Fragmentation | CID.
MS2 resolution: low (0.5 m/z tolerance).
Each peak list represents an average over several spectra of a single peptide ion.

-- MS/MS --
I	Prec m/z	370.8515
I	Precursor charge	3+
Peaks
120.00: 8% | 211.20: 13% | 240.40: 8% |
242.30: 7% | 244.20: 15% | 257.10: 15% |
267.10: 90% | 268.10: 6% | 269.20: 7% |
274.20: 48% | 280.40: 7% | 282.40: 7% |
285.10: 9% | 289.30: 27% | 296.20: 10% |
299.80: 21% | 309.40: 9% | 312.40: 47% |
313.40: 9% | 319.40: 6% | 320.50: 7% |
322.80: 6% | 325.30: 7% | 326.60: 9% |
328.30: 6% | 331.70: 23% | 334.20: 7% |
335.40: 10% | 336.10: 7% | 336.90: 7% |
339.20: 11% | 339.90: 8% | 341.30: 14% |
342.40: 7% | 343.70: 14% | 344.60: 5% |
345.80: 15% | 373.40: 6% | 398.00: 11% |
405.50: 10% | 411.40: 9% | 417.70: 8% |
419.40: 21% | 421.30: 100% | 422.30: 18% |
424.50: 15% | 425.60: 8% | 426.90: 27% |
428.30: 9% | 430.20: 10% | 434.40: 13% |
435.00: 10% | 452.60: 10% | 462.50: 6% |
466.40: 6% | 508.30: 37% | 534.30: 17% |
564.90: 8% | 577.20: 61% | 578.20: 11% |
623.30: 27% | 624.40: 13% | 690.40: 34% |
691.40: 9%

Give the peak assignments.
120.00 is immonium F; 211.20 is y3^2+; 274.20 is y2; 289.30 is b4^2+; 341.30 is y5^2+; 345.80 is b5^2+; 419.40 is b6^2+; 421.30 is y3; 422.30 is y3 13C; 430.20 is b3; 534.30 is y4; 577.20 is b4; 578.20 is b4 13C; 690.40 is b5; 691.40 is b5 13C

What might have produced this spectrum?
HYEM[+15.9949]LFVR
ID confidence: high
Other contenders: -

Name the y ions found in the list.
y2, y3, y4 and y5.

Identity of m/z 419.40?
What appears at m/z 419.40 is b6^2+, namely the first 6 residues (HYEMLF), charge 2+.

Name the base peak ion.
The peak at m/z 421.30 comes from y3, that is, the last 3 residues (FVR), charge 1+.

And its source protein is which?
LSM complex subunit lsm3 (lsm3, Q9Y7M4), residues 74 to 81.